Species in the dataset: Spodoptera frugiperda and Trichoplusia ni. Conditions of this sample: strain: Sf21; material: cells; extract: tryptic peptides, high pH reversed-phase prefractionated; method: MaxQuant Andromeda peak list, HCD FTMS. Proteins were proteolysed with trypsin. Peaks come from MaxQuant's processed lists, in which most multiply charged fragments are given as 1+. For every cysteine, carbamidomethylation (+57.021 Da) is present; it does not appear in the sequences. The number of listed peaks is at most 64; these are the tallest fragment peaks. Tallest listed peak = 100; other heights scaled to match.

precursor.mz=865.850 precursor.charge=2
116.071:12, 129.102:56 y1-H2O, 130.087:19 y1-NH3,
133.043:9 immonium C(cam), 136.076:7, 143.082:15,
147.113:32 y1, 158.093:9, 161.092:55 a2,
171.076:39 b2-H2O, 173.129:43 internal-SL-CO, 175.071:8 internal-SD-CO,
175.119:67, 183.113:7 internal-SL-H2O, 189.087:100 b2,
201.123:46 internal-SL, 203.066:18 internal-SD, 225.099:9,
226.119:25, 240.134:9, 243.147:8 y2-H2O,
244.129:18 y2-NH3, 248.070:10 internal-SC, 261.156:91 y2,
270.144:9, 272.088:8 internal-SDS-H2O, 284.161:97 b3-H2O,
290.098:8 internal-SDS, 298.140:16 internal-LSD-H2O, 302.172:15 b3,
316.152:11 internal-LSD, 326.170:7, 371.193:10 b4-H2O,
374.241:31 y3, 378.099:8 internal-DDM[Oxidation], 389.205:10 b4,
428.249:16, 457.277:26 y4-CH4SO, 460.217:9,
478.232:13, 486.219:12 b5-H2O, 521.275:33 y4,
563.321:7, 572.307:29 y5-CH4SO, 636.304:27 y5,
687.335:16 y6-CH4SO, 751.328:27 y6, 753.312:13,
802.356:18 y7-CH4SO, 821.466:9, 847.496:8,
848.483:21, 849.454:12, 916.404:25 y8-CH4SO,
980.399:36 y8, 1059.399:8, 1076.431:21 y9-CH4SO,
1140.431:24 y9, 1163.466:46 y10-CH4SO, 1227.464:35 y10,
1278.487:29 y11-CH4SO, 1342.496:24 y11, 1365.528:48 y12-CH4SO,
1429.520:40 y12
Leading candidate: TSLSDSCNDDDM[Oxidation]INK - 99%
Mods: oxidation on M12
Theoretical neutral mass: 1729.6771 Da
Share of listed intensity explained: 82%
Bonds covered: 12 of 14
Stretches of unproven order: T1-S2, N8-D9